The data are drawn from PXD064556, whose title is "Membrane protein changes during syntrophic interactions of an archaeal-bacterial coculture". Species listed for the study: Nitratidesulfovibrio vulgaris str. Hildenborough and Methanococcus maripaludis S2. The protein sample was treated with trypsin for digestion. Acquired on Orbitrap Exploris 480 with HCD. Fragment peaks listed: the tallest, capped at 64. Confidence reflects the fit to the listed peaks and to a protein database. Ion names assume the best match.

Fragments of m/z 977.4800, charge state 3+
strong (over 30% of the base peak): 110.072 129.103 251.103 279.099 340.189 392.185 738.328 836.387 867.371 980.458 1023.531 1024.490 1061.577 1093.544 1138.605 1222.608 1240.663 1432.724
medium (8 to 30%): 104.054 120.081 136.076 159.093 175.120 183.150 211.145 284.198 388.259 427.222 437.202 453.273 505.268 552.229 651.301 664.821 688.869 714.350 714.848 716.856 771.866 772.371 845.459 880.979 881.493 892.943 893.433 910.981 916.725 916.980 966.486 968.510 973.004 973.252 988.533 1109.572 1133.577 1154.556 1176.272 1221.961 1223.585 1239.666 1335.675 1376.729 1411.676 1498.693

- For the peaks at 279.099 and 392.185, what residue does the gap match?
  The peaks are 113.086 apart, matching leucine or isoleucine (L/I) with residue mass 113.084.

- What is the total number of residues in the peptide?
  24 residues.

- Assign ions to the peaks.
  y1	175.12
y3	437.20
y4	552.23
y5	651.30
y6	738.33
y7	867.37
y8	980.46
y9	1093.54
y11	1335.68
y12	1432.72
y12++	716.86
b2	279.10
b3	392.19
b4	505.27
b8	1023.53
b9	1154.56
b11	1411.68
b12	1498.69
a2	251.10
internal-PL-CO	183.15
internal-PL	211.15
internal-PLE	340.19
internal-ESPL	427.22
internal-PLEI	453.27
M immonium	104.05
F immonium	120.08
Y immonium	136.08

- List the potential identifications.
    DYLLKFNEMQESPLEIIESVDMMR, probability 99%
Probable second peptide in the scan: DKHEFERVESAVDEIFDVALSLHGTLSGEHGIGLAK, 4+, precursor 977.25. Ions: y4 388.26, y9 881.49, y13 1239.67, y14 1376.73